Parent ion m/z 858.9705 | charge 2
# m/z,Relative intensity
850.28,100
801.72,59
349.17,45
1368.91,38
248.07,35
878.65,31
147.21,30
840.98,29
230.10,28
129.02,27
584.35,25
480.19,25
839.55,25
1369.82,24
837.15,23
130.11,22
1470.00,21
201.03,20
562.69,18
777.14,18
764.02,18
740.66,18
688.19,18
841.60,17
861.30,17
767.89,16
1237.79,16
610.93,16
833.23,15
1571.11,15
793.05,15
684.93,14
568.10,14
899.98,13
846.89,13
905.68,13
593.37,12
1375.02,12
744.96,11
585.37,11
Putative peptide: DLNQLVRPSTIMTTK - 0.99
Modifications: none
Intensity explained: 69%
Bond coverage: 10 of 14
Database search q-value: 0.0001
Organism: Methylorubrum extorquens
Precursor neutral mass: 1715.926 Da
Order not shown by the fragments: Q4-L5, V6-R7, P8-T10
Peak assignments: y1-H2O at 129.02; y1 at 147.21; a2 at 201.03; y2-H2O at 230.10; y2 at 248.07; y3 at 349.17; y4 at 480.19; b5 at 584.35; b5 isotope at 585.37; y5 at 593.37; b12 2+ at 684.93; y12 2+ at 688.19; y13 2+ at 744.96; y14 2+ at 801.72; b7 at 839.55; parent-H2O 2+ at 850.28; y8 at 878.65; b11 at 1237.79; b12 at 1368.91; b12 isotope at 1369.82; y12 at 1375.02; b13 at 1470.00; b14 at 1571.11

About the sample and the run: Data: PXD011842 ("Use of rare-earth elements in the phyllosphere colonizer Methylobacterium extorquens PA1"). Sample: Methylorubrum extorquens PA1. Sample conditions: strain: PA1; material: bacterial cells. Proteins were proteolysed with trypsin. Fragment spectra were generated by HCD and measured on Orbitrap Fusion. Expect fragment mass errors of up to 0.5 m/z.